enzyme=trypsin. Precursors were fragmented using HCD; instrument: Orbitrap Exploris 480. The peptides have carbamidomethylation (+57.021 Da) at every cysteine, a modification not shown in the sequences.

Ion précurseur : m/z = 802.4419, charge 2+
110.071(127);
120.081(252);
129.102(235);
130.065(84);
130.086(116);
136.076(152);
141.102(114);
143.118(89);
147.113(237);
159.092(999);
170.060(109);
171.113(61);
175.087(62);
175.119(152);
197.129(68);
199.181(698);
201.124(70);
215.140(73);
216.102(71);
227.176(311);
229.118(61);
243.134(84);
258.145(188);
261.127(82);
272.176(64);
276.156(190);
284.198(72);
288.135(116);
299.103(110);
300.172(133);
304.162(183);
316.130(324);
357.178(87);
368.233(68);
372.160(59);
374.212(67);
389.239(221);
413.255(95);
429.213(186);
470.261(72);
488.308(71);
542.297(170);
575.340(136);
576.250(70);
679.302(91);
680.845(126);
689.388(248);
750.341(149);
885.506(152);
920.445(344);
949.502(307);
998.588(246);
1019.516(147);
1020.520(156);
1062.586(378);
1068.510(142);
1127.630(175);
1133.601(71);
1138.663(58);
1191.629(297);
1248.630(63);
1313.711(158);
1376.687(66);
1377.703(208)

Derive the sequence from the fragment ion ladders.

A neutral mass of 1602.869 Da follows from the precursor at m/z 802.4419 with charge 2+.

Starting from water plus a proton (19.018), the y series reads from the C-terminus:
y1 147.113: +128.095 = K
y2 276.156: +129.043 = E
y3 389.239: +113.083 = L/I
y4 488.308: +99.069 = V
y5 575.340: +87.032 = S
y6 689.388: +114.048 = N
y8 949.502: +260.114 = maybe L/I + M(+15.99), or P + Y; order not shown
y9 1062.586: +113.084 = L/I
y10 1191.629: +129.043 = E
y11 1377.703: +186.074 = W
How far from the last y ion to MH+? 226.17 = possibly L/I + L/I

b ions in order from the N-terminus, measured from a proton (1.007):
b2 227.176: +226.169 = possibly L/I + L/I
b3 413.255: +186.079 = W
b4 542.297: +129.042 = E

Reading, N- to C-terminus: [226.169]WEL[260.114]NSVLEK (unresolved stretches are given as masses). Mass does not tell L from I, so L stands for either.

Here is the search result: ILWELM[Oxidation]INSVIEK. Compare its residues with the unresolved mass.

The gap of 226.169 is IL, calculated 226.168.
The gap of 260.114 is M[Oxidation]I, calculated 260.119.
Total: 1602.869 Da calculated, 1602.869 Da from the precursor.

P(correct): 0.99
Annotation:
ion	m/z
y1-18	129.10
y1-17	130.09
y1	147.11
immonium W	159.09
a2	199.18
internal EL-28	215.14
b2	227.18
internal EL	243.13
y2-18	258.15
internal LM[Oxidation]	261.13
internal LW-28	272.18
y2	276.16
internal WE-28	288.14
internal LW	300.17
internal WE	316.13
internal LM[Oxidation]I	374.21
y3	389.24
b3	413.26
internal LWE	429.21
y4	488.31
b4	542.30
y5	575.34
internal WELM[Oxidation]	576.25
y11-17^2+	680.85
y6	689.39
y8-64	885.51
y8	949.50
y9-64	998.59
y9	1062.59
y10-64	1127.63
y10	1191.63
y11-64	1313.71
y11	1377.70